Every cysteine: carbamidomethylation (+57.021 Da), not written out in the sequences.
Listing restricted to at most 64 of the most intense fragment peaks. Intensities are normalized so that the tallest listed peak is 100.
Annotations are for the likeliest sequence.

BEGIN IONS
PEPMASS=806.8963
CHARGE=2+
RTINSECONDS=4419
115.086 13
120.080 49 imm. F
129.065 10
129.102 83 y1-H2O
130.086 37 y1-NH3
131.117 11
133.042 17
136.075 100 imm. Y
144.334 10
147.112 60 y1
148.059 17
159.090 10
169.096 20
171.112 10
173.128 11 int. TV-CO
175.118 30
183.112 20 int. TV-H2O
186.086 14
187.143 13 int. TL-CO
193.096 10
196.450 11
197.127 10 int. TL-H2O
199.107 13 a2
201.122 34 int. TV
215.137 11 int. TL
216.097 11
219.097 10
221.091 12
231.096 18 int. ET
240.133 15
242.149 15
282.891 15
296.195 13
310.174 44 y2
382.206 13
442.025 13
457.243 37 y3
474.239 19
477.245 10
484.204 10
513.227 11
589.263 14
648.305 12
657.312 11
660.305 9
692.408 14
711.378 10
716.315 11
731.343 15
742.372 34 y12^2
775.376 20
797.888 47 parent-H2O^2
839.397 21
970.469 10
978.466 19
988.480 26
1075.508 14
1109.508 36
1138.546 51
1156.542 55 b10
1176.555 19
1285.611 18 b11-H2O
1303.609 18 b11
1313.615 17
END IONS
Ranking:
#1 EPTLDRETVDFYK (high, 90%)
Chemical formula: C72H109N17O25
Explained intensity: 51%
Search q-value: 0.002
Protein match: Uncharacterized LOC115591284 (LOC115591284, A0A671UTC1)
Taxon: Sparus aurata
Measured neutral mass: 1611.778 Da

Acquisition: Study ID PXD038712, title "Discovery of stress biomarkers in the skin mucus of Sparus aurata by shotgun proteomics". Sample species: Sparus aurata. Recorded for this sample: material: skin mucus; treatment: hypoxia. The proteins were cleaved with trypsin. Tandem mass spectra were obtained on Q Exactive.